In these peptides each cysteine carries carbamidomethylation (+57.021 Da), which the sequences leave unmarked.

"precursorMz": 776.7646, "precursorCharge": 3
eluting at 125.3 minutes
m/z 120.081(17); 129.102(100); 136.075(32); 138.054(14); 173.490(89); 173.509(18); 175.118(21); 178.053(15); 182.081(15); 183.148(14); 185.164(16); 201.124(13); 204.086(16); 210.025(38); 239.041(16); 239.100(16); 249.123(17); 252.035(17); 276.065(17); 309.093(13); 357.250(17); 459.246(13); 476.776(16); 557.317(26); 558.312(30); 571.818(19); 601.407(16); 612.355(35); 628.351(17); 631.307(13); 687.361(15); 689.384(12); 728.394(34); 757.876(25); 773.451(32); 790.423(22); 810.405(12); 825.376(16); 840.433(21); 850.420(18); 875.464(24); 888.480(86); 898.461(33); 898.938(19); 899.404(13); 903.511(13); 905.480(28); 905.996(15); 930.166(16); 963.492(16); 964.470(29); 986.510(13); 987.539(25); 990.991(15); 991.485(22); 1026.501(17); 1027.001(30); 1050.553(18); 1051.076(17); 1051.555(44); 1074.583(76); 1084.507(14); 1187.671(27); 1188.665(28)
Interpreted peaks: 175.118 (y1 +R) | 601.407 (y5) | 773.451 (y7 +GD) | 888.480 (y8 +N(+0.98)) | 987.539 (y9 +V) | 1074.583 (y10 +S) | 1187.671 (y11 +I) | 1051.076 (y20 2+) | 558.312 (b6) | 1188.665 (y11 iso1)
Interpretation: KVAGMAKPNMIISVN(+0.98)GDLVTIR (prob. 90%)
PTMs: deamidation on N15 | Chemical formula: C101H178N28O30S2 | Theoretical neutral mass: 2327.2705 Da | Mass error: +0.6 ppm | Bonds covered: 9 of 21 | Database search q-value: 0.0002 | Organism: Mus musculus | Measured neutral mass: 2327.272 Da | Order taken from the database: K1-V2, A3-A6, K7-I11, G16-D17, L18-I21

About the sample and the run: The sample derives from Mus musculus. Proteins were cut into peptides with trypsin. Which instrument and fragmentation? Orbitrap Fusion Lumos and HCD.